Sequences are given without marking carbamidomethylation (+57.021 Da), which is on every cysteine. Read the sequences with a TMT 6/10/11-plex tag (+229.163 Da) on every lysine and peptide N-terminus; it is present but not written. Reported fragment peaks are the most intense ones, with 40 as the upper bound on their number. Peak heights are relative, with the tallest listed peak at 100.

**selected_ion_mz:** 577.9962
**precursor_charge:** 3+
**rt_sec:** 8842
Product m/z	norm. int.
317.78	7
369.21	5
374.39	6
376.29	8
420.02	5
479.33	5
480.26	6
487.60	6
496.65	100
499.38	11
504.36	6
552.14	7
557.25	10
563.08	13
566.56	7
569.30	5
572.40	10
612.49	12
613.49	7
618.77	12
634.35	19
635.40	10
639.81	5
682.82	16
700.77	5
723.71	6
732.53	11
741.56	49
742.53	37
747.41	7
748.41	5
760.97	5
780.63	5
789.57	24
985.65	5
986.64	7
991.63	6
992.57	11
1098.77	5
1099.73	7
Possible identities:
1. GVLLEPFIHQVGGH: almost certain
Mods: only the fixed ones
Elemental formula: C78[13C]4H127N20[15N]O20
Explained intensity: 59%
From protein: Inositol hexakisphosphate kinase 1 (IP6K1, Q92551)
Position in protein: 23-36
Specificity: one end was not made by the enzyme
Stretches of unproven order: G1-L3, P6-F7, V11-H14
Ions assigned:
496.65 y9++
741.56 b5+
634.35 y6+
682.82 b10++
612.49 b4+
618.77 b9++
499.38 b3+
572.40 parent-H2O+++
635.40 y6+ 13C
747.41 y7+
317.78 y6++
613.49 b4+ 13C
480.26 y5-NH3+
991.63 y9+
1098.77 b8+
479.33 y5-H2O+
985.65 b7+
369.21 y4+

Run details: The sample analysed here came from Homo sapiens. Recorded for this sample: run type: fraction series; strain: Jurkat; material: cells; health: T-cell acute lymphoblastic leukemia cell line; time: 4 hours; tmt channels: vehicle (DMSO) x3, ALV1 1 µM, ALV2 1 µM; fraction: 22. Digested with trypsin. The spectra come from Orbitrap Fusion Lumos, and fragmentation was by CID. Fragment m/z values are accurate only to about 0.5.